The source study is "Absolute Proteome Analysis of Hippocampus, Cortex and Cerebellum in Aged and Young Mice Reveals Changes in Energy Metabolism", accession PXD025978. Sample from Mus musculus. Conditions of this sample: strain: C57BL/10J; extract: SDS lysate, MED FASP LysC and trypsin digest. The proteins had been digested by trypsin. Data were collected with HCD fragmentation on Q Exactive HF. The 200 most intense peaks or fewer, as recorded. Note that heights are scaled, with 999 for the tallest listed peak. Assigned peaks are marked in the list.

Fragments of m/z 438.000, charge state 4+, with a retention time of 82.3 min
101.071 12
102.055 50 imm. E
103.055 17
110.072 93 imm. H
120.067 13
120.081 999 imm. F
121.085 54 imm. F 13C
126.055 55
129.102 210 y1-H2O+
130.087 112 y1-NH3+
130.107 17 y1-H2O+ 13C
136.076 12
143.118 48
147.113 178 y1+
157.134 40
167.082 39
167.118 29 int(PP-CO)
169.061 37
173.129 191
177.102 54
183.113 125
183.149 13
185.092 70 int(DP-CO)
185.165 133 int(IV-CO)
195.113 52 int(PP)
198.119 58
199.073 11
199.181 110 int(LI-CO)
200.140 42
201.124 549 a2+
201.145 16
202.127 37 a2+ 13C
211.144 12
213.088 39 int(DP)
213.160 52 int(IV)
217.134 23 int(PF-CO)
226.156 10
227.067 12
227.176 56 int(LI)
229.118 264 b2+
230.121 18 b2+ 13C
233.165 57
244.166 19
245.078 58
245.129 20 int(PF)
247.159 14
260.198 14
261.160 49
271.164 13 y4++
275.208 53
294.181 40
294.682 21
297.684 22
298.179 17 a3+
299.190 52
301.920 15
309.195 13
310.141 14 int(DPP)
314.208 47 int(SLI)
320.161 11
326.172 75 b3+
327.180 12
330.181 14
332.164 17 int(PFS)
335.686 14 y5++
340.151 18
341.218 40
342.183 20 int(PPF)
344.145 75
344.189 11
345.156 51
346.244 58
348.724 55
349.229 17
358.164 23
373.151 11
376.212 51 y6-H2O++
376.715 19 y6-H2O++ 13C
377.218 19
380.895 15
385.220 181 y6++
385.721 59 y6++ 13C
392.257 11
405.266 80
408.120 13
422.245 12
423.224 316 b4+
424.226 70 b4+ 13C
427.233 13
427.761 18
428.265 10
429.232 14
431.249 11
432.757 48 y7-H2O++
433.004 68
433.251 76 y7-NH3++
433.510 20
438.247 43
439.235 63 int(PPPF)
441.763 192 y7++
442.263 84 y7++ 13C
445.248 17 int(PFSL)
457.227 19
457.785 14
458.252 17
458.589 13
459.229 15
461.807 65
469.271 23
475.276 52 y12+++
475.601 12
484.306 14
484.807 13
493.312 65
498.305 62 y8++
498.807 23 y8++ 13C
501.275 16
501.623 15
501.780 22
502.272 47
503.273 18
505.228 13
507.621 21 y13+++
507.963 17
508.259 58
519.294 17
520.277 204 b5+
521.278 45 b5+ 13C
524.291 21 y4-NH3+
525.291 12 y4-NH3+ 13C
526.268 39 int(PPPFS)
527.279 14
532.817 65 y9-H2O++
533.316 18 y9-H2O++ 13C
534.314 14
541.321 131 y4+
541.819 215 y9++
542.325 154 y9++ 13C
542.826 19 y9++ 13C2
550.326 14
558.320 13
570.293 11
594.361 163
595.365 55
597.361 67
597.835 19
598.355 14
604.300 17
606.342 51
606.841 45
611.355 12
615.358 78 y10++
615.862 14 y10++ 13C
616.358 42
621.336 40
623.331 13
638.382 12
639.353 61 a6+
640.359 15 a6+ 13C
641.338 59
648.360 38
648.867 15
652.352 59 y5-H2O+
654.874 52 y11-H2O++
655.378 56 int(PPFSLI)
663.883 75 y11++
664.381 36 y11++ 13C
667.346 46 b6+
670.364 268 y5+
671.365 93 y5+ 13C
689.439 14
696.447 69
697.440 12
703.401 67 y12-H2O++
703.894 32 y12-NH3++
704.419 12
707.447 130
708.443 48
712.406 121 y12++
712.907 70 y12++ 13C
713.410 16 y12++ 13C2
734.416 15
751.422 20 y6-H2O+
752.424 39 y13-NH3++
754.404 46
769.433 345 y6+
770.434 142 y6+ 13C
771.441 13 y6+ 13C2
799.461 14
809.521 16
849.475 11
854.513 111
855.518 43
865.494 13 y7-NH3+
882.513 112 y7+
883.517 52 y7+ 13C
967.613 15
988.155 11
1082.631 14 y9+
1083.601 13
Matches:
1. LDPPPFSLIVETRHK | 99%
Mods: none; Formula: C81H129N21O22; Explained intensity: 67%; Protein: Synaptojanin-1 (Synj1, Q8CHC4); Order not fixed by the main ion series: L1-D2, T12-H14